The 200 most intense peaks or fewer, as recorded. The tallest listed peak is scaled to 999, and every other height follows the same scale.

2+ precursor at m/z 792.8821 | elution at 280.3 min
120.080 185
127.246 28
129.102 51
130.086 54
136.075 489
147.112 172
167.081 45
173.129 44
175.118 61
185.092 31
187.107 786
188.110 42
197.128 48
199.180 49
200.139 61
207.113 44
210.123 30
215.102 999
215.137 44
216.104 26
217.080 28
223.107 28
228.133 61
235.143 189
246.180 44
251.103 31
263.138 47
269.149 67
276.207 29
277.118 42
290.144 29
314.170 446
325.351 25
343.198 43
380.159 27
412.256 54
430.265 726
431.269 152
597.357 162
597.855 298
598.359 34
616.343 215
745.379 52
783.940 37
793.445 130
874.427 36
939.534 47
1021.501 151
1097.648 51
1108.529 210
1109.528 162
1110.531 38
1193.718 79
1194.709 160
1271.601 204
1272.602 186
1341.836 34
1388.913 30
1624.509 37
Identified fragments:
- 147.11: y1
- 246.18: y2
- 430.27: y4
- 616.34: y5
- 745.38: y6
- 874.43: y7
- 1021.50: y8
- 1108.53: y9
- 1271.60: y10
- 215.10: b2
- 314.17: b3
- 129.10: y1-H2O
- 130.09: y1-NH3
- 412.26: y4-H2O
- 187.11: a2
- 167.08: PS-H2O internal
- 185.09: PS internal
- 223.11: YS-CO internal
- 235.14: VY-CO internal
- 251.10: YS internal
- 263.14: VY internal
- 277.12: FE internal
- 120.08: immonium F
- 136.08: immonium Y
- 188.11: a2 M+1
- 216.10: b2 M+1
- 431.27: y4 M+1
- 1109.53: y9 M+1
- 1110.53: y9 M+2
- 1272.60: y10 M+1
Peptide: DVVYSFEEWPSVK
Match confidence: near certain, 99%
PTMs: none
Molecular formula: C75H105N15O23
Monoisotopic mass: 1583.7508 Da
Bond coverage: 10 of 12
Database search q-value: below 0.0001
Precursor neutral mass: 1583.750 Da

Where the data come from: In terms of species, the sample is from Trichoplax sp. H2. Recorded for this sample: material: whole animals. The protease used was trypsin. The spectra come from Q Exactive, and fragmentation was by HCD.